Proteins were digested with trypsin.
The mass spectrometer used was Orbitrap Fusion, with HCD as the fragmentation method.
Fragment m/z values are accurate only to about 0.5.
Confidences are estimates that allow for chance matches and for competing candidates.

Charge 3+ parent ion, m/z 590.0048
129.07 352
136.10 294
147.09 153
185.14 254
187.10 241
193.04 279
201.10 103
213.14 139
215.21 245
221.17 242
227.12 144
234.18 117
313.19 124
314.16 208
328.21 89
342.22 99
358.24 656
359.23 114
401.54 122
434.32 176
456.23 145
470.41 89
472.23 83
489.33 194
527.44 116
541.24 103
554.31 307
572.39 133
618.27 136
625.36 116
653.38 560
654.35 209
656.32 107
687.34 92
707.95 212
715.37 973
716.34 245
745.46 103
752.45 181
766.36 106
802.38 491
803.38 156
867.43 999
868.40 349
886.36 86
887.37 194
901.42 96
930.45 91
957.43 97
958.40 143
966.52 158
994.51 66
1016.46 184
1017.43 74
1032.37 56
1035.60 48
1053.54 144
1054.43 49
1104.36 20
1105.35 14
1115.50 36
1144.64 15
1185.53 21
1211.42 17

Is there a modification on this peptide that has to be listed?
No, none to report.

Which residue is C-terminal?
Lysine, written K.

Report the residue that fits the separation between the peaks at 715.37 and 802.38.
The observed gap, 87.01, agrees with the residue mass of serine (S), 87.03.

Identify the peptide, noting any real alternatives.
ANRVLVVDVSPETQLK
Certainty: secure

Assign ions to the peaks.
y(1)-H2O at 129.07; y(1) at 147.09; b(4)++ at 221.17; a(3) at 314.16; b(3) at 342.22; y(6)++ at 358.24; b(8)++ at 434.32; y(4)-NH3 at 472.23; y(4) at 489.33; b(10)++ at 527.44; b(5) at 554.31; y(5) at 618.27; a(6) at 625.36; b(6) at 653.38; b(6) isotope at 654.35; y(6) at 715.37; y(6) isotope at 716.34; b(7) at 752.45; y(7) at 802.38; y(7) isotope at 803.38; b(8) at 867.43; b(8) isotope at 868.40; y(8) at 901.42; b(9) at 966.52; y(9) at 1016.46; y(9) isotope at 1017.43; b(10)-H2O at 1035.60; b(10) at 1053.54; b(10) isotope at 1054.43; y(10) at 1115.50